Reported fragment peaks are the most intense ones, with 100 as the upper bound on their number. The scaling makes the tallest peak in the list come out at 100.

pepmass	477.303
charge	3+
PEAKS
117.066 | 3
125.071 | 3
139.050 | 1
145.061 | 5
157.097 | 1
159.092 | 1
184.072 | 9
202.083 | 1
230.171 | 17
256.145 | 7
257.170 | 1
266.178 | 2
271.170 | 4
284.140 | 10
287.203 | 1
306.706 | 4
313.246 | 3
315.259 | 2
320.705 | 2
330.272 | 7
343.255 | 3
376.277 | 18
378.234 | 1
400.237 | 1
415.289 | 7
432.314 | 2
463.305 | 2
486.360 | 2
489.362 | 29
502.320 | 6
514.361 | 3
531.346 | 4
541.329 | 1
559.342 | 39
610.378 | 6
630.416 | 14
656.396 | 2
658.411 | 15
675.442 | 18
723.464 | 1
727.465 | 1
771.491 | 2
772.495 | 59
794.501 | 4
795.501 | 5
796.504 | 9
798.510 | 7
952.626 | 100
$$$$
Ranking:
  GSGK[TMT6plex]VPWLK[TMT6plex] | secure, 99%
Modified residues: a TMT 6/10/11-plex tag on K4 and a TMT 6/10/11-plex tag on K9
Organism: Mus musculus
Order not shown by the fragments: G1-S2
Ion assignments: 376.277 -> y1, 489.362 -> y2, 675.442 -> y3, 772.495 -> y4, 145.061 -> b2, 202.083 -> b3, 559.342 -> b4, 658.411 -> b5, 378.234 -> b6^2+, 184.072 -> b3-18, 541.329 -> b4-18, 271.170 -> b4-18^2+, 320.705 -> b5-18^2+, 117.066 -> a2, 531.346 -> a4, 630.416 -> a5, 256.145 -> int(PW-28), 284.140 -> int(PW), 415.289 -> int(GK[TMT6plex]), 502.320 -> int(SGK[TMT6plex]), 159.092 -> imm(W), 230.171 -> cleaved tag

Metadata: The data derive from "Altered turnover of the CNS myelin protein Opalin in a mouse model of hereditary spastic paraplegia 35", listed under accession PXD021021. The analysed material came from Mus musculus. Peptides were produced with trypsin as the protease. The mass spectrometer used for acquisition was LTQ Orbitrap Velos. Processing: isotope clusters collapsed and converted to charge 1; other peaks left as measured.